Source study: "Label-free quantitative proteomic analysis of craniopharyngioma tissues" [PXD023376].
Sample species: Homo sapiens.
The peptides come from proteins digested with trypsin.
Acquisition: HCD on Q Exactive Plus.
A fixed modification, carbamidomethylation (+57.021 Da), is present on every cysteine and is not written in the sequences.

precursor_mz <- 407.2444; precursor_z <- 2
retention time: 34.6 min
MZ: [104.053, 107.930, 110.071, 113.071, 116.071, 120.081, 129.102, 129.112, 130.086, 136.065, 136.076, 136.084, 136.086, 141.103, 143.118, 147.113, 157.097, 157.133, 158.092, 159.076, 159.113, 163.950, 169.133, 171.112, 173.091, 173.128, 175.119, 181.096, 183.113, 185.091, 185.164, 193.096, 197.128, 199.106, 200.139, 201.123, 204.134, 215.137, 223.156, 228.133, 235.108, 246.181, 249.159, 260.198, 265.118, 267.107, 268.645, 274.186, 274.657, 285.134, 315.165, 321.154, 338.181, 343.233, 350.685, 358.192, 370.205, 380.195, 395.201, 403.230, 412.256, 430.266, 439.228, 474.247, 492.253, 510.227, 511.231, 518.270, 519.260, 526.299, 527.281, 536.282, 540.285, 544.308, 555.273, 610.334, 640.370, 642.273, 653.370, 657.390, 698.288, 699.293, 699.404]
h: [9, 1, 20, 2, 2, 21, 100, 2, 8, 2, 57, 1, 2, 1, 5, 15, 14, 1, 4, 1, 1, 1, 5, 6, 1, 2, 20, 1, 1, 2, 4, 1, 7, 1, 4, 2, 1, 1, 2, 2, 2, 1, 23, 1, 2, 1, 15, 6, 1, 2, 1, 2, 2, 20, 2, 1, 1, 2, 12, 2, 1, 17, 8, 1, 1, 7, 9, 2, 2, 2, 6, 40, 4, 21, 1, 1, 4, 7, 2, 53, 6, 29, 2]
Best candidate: GVLNSPVK
Assignment confidence: secure
Other contenders: none
Modifications: none
Elemental formula: C36H64N10O11
Matched intensity: 40%
Cleavages seen: 6 of 7
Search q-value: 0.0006
Order taken from the database: G1-V2
Fragment assignments:
  129.102 a2
  657.390 y6
  544.308 y5
  343.233 y3
  430.266 y4
  147.113 y1
  157.097 b2
  130.086 y1-NH3
  527.281 y5-NH3
  640.370 y6-NH3
  526.299 y5-H2O
  315.165 internal-LNS
  412.256 y4-H2O
  246.181 y2